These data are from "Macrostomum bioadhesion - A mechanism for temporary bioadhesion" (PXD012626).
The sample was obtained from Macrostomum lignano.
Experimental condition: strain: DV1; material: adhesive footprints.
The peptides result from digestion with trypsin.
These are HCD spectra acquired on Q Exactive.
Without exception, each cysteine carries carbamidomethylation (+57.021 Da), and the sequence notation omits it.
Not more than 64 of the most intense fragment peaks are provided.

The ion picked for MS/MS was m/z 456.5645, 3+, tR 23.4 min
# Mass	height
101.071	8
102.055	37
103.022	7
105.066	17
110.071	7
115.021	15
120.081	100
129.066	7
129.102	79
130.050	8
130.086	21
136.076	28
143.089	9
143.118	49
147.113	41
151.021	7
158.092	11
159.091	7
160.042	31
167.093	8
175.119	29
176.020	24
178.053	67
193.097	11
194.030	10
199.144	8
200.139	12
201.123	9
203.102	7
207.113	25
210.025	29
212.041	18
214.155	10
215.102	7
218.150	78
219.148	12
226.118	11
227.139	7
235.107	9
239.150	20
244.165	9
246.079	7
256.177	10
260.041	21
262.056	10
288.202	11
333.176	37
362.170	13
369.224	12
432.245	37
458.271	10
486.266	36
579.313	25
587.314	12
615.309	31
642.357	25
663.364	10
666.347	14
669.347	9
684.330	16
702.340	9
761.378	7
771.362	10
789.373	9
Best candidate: VRTEESSFVDAK, probability 0.99
Modifications: none
Chemical formula: C58H94N16O22
Precursor error: -0.9 ppm
Share of listed intensity explained: 53%
Protein match: GON domain-containing protein (A0A1I8G1P9)
Location: 1945-1956
Species: Macrostomum lignano
Observed mass: 1366.672 Da
Residues the ladder does not order: V1-R2, T3-E4
Annotated peaks: 147.11 = y1, 218.15 = y2, 333.18 = y3, 167.09 = y3^2, 432.25 = y4, 579.31 = y5, 666.35 = y6, 256.18 = b2, 486.27 = b4, 615.31 = b5, 702.34 = b6, 789.37 = b7, 129.10 = y1-H2O, 130.09 = y1-NH3, 200.14 = y2-H2O, 201.12 = y2-NH3, 239.15 = b2-NH3, 120.08 = b2-NH3^2, 684.33 = b6-H2O, 771.36 = b7-H2O, 458.27 = a4, 587.31 = a5, 761.38 = a7, 362.17 = internal FVD, 102.06 = immonium E